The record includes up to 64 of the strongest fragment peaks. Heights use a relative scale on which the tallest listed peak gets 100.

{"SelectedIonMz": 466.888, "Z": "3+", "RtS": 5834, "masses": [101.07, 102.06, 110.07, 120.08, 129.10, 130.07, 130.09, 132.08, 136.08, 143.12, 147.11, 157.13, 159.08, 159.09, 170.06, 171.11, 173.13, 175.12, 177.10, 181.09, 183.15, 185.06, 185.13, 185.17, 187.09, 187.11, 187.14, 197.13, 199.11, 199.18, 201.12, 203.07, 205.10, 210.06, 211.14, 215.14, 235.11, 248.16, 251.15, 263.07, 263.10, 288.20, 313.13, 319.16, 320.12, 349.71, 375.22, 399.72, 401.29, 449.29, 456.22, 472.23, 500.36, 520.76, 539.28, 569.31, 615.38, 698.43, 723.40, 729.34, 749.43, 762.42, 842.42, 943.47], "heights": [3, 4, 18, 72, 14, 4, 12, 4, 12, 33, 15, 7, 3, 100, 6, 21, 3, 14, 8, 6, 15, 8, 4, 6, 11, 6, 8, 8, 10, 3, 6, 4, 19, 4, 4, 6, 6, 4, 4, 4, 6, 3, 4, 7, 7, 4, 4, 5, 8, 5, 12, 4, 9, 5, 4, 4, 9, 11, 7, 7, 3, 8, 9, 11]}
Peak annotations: 147.11 y(1) +K | 319.16 y(3) +GD | 456.22 y(4) +H | 569.31 y(5) +I | 729.34 y(6) +C[Carbamidomethyl] | 842.42 y(7) +L | 943.47 y(8) +T | 472.23 y(8)++ | 520.76 y(9)++ +P | 129.10 y(1)-H2O | 130.09 y(1)-NH3 | 110.07 immonium H | 159.09 immonium W
Suggested sequence: DGWPTLC[Carbamidomethyl]IHGDK
Confidence in the match: near certain, 99%
PTMs: carbamidomethylation on C7 | Elemental formula: C61H91N17O19S | Bond coverage: 8 of 11 | Source protein: RNA helicase (ddx-17, Q9XUW5) | Organism: Caenorhabditis elegans

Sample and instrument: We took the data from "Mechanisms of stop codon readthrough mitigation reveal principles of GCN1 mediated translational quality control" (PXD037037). The study covers Caenorhabditis elegans and Homo sapiens. Proteins were subjected to digestion with trypsin. The peptide ions were fragmented by HCD; the mass spectrometer was Q Exactive HF.